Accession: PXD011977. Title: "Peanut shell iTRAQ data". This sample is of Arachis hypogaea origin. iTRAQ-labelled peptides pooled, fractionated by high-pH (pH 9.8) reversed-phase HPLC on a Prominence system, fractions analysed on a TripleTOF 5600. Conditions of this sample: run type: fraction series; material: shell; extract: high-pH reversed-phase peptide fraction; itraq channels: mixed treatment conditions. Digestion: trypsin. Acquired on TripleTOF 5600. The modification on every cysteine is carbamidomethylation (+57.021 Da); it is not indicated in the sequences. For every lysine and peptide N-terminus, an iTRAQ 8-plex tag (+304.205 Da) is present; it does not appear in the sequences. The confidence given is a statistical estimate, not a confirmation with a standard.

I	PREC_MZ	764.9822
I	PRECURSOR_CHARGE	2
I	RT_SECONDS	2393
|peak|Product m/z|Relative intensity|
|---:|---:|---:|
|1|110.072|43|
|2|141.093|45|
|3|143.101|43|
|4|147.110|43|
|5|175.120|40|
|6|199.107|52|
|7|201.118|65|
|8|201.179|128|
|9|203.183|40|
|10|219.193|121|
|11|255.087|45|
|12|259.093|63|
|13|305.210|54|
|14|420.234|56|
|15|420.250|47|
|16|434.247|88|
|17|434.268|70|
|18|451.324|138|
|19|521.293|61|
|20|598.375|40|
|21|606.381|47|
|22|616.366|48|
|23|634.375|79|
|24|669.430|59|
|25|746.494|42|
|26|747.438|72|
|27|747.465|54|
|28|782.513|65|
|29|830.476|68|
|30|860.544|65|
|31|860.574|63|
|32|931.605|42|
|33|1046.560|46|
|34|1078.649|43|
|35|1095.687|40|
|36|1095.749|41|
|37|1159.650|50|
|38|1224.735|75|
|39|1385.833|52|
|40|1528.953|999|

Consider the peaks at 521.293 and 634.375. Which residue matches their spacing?
They sit 113.082 apart, and that matches leucine or isoleucine (L/I) (residue mass 113.084).

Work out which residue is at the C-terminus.
It is lysine (K).

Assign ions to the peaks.
451.324: y1 +K, 598.375: y2 +F, 669.430: y3 +A, 782.513: y4 +L, 1095.687: y7 +SLL, 434.247: b1 +E, 521.293: b2 +S, 634.375: b3 +L, 747.465: b4 +L, 860.544: b5 +L, 1078.649: b7 +AF, 616.366: b3-H2O, 606.381: a3

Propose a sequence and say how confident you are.
  ESLLLAFK: firm, 99%

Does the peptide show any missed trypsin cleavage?
Zero.